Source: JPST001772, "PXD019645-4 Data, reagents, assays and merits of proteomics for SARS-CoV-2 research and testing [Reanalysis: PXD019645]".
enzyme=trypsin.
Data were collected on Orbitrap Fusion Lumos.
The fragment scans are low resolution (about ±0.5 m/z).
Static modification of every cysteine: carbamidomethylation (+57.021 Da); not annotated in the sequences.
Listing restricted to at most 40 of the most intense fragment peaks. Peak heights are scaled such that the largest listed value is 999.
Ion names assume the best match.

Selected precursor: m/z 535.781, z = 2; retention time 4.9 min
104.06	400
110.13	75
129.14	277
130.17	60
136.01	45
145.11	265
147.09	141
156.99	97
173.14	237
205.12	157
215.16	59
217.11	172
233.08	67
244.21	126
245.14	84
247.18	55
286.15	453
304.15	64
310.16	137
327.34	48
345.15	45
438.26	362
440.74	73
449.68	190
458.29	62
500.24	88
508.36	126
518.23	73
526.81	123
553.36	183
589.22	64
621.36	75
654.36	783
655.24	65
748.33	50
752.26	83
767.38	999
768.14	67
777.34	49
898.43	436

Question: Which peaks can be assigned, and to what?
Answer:
ion	m/z
y1	147.09
y2	310.16
y3	438.26
y4	553.36
y5	654.36
y6	767.38
y7	898.43
y7(2+)	449.68
b2	173.14
b3	304.15
b5	518.23
y1-H2O	129.14
y7-H2O(2+)	440.74
b3-H2O	286.15
a2	145.11
b5-H2O or y8(2+)	500.24
prec-H2O(2+)	526.81
M immonium	104.06
Y immonium	136.01
y5 M+1	655.24

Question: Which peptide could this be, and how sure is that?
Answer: ATMLTDKYK (near certain, 99%)

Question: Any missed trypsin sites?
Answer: The number of missed sites is 1: after K7.

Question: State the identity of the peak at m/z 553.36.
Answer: The annotation at m/z 553.36 is y4, which stands for the last 4 residues (DKYK), charge 1+.

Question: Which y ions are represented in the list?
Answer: y1, y2, y3, y4, y5, y6 and y7.

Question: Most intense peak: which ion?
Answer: The annotation at m/z 767.38 is y6, which stands for the last 6 residues (LTDKYK), charge 1+.